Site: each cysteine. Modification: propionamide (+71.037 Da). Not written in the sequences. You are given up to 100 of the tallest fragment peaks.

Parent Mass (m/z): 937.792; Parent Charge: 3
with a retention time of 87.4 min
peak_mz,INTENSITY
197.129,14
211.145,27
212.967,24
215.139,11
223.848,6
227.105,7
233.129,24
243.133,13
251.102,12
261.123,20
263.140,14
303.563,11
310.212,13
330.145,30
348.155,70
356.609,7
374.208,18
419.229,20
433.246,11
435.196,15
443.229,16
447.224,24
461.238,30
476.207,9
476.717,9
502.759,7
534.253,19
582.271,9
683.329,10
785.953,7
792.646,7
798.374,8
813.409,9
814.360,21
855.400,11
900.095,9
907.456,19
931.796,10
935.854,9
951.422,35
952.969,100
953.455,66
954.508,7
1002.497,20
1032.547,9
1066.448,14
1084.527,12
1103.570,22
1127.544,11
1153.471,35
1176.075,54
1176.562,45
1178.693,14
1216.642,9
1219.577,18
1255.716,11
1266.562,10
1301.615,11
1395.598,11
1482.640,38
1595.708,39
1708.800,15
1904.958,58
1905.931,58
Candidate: LPYSPSYVPVILSELSDHMTFMER (near certain, 99%)
Modified residues: none; Formula: C128H195N29O38S2; Monoisotopic mass: 2810.3659 Da; Share of listed intensity explained: 71%; Bond coverage: 19 of 23; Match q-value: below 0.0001; Protein match: UDP-glucuronosyltransferase (LOC100138004, E1BBB3); Location: 189-212; Precursor neutral mass: 2810.354 Da
Fragment ions:
197.129  internal VP
211.145  b2
215.139  internal EL-CO
233.129  internal PY-CO
243.133  internal EL
251.102  internal YS
261.123  internal PY
263.140  internal YV
310.212  internal PVI
330.145  internal PYS-H2O
348.155  internal PYS
374.208  b3
433.246  a4
435.196  y3
443.229  b4-H2O
447.224  internal PSYV
461.238  b4
476.207  y7++
582.271  y4
683.329  y5
798.374  y13++
814.360  y6
900.095  y23+++
907.456  b8
931.796  prec-H2O+++
951.422  y7
952.969  y16++
1002.497  y17++
1066.448  y8
1103.570  b10
1127.544  y19++
1153.471  y9
1176.075  y20++
1216.642  b11
1219.577  y21++
1266.562  y10
1395.598  y11
1482.640  y12
1595.708  y13
1708.800  y14
1904.958  y16

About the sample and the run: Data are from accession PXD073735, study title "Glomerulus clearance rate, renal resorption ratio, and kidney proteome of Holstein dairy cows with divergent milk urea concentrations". The sample originates from Bos taurus. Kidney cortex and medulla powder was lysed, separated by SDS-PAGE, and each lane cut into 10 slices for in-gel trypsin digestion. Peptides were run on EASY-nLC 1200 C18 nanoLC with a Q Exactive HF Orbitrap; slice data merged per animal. Sample conditions: strain: German Holstein; material: kidney cortex and medulla; medium: total mixed ration, 15% crude protein. Peptides were generated by digestion with trypsin. Spectra were acquired on Q Exactive HF.